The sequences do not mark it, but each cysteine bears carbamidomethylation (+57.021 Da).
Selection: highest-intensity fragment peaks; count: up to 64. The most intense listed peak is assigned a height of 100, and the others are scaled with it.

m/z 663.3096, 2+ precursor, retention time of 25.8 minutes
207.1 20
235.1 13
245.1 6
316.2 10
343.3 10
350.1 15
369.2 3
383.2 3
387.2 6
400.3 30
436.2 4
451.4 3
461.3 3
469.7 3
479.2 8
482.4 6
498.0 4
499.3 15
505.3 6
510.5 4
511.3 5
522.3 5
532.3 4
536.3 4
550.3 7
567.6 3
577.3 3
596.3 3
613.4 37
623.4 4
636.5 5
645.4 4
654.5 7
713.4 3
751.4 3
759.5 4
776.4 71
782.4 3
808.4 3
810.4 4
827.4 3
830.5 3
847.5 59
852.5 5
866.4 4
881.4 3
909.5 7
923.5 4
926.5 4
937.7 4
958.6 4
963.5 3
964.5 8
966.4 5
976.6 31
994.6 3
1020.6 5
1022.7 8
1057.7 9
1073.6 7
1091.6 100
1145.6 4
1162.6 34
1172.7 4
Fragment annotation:
- y3+ +PAR, 343.3
- y4+ +G, 400.3
- y5+ +V, 499.3
- y6+ +N, 613.4
- y7+ +Y, 776.4
- y8+ +A, 847.5
- y9+ +E, 976.6
- y10+ +D, 1091.6
- y11+ +A, 1162.6
- b2+ +YA, 235.1
- b3+ +D, 350.1
- b4+ +E, 479.2
- b5+ +A, 550.3
- b6+ +Y, 713.4
- b7+ +N, 827.4
- b8+ +V, 926.5
- y4-NH3+, 383.2
- y6-NH3+, 596.3
- y7-NH3+, 759.5
- y8-NH3+, 830.5
- y9-H2O+, 958.6
- y10-H2O+, 1073.6
- y11-NH3+, 1145.6
- b4-H2O+, 461.3
- b5-H2O+, 532.3
- b9-NH3+, 966.4
- a2+, 207.1
- a5+, 522.3
Best hit: YADEAYNVGPAR, 99%
Modifications: none
Chemical formula: C58H84N16O20
Precursor mass error: -0.1 ppm
Matched intensity: 75%
Bonds covered: 9 of 11
Neutral mass: 1324.605 Da
Residues the ladder does not order: P10-R12

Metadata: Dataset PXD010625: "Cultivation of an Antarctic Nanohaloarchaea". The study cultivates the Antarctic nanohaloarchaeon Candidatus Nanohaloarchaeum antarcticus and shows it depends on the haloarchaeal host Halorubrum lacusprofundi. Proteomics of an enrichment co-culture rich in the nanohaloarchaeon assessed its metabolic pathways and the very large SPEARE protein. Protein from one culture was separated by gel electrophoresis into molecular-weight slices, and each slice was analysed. Conditions of this sample: run type: fraction series; organism: Candidatus Nanohaloarchaeum antarcticus with Halorubrum lacusprofundi (enrichment co-culture); material: cells (whole cell protein extract); extract: SDS-PAGE gel slice, in-gel trypsin digest; fraction: gel slice 175-315 kDa. Digestion enzyme: trypsin. Spectra from Orbitrap Fusion Lumos. Fragments were measured at unit resolution, so match them within 0.5 m/z.